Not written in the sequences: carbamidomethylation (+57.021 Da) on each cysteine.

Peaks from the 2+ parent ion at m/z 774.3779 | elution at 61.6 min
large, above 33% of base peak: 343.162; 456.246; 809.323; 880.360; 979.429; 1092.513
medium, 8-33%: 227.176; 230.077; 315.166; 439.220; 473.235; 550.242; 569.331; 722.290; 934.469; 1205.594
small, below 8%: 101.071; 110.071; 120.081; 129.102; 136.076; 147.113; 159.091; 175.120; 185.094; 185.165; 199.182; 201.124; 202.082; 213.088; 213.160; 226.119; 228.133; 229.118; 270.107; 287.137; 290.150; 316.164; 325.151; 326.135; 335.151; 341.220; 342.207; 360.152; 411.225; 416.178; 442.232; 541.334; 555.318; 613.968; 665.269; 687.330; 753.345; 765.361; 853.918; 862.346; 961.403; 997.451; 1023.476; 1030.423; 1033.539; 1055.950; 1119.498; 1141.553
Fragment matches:
* 175.120 = y1 +R
* 335.151 = y2 +C
* 550.242 = y4 +SQ
* 665.269 = y5 +D
* 722.290 = y6 +G
* 809.323 = y7 +S
* 880.360 = y8 +A
* 979.429 = y9 +V
* 1092.513 = y10 +L
* 1205.594 = y11 +L
* 230.077 = b2 +ND
* 343.162 = b3 +L
* 456.246 = b4 +L
* 569.331 = b5 +L
* 862.346 = y8-H2O
* 325.151 = b3-H2O
* 326.135 = b3-NH3
* 439.220 = b4-NH3
* 202.082 = a2
* 315.166 = a3
* 541.334 = a5
* 185.165 = int. LV-CO
* 199.182 = int. LL-CO
* 201.124 = int. DL-CO
* 213.160 = int. LV
* 227.176 = int. LL
* 229.118 = int. DL
* 101.071 = immonium Q
Ranked matches: {"NDLLLVASGDSQCR": 0.99}
Monoisotopic mass: 1546.7410 Da
Mass error: +0.2 ppm
Bond coverage: 11 of 13
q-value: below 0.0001
Protein: WD domain, G-beta repeat-containing protein (TGME49_257560, S8F3Q5)
Organism: Toxoplasma gondii
Order not shown by the fragments: N1-D2, S11-Q12

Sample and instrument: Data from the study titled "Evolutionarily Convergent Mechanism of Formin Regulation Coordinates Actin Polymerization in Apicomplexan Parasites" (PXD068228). The sample derives from Toxoplasma gondii ME49. Recorded for this sample: strain: ME49; extract: in-gel tryptic digest. Proteolysis was carried out with trypsin. Recorded on Orbitrap Eclipse.